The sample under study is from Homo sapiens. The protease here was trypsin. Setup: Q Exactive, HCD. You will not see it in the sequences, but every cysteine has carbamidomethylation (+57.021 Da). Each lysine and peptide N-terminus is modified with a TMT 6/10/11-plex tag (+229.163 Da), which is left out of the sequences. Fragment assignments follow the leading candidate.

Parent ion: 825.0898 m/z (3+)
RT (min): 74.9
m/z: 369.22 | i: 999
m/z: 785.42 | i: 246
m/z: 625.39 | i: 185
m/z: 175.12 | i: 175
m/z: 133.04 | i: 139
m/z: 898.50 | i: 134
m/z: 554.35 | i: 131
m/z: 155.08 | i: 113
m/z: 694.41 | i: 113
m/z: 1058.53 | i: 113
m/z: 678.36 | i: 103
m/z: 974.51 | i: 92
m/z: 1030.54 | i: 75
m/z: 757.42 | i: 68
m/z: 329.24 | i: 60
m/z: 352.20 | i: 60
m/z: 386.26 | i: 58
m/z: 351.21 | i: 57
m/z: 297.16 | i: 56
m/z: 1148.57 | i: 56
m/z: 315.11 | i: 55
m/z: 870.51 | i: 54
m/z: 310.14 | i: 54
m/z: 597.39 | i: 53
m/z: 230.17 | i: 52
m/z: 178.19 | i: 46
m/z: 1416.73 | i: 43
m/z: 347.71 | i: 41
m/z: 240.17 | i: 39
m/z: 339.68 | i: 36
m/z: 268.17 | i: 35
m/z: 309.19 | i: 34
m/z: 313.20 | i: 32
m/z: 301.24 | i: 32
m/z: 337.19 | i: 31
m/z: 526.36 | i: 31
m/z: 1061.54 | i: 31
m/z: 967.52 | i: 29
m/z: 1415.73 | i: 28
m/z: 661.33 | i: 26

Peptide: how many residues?
Number of residues: 22.

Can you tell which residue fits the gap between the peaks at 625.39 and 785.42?
A residue mass of 160.03, that of cysteine (C) with carbamidomethylation, matches the observed gap of 160.03.

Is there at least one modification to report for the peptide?
None to report.

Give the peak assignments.
y1 at 175.12, y3 at 369.22, y6 at 678.36, y6++ at 339.68, y9 at 974.51, y10 at 1061.54, y11 at 1148.57, y14 at 1415.73, b1 at 329.24, b2 at 386.26, b4 at 554.35, b5 at 625.39, b6 at 785.42, b7 at 898.50, b8 at 1058.53, y3-H2O at 351.21, y3-NH3 at 352.20, y6-NH3 at 661.33, a1 at 301.24, a4 at 526.36, a5 at 597.39, a6 at 757.42, a7 at 870.51, a8 at 1030.54, GP internal at 155.08, PGL internal at 268.17, PAQ internal at 297.16, PPD internal at 310.14, CPG internal at 315.11, immonium C(cam) at 133.04, tag ion at 230.17, y14 isotope at 1416.73

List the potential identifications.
{"VGPAACLCPGLSSPAQPPDPPR": "confident, 99%"}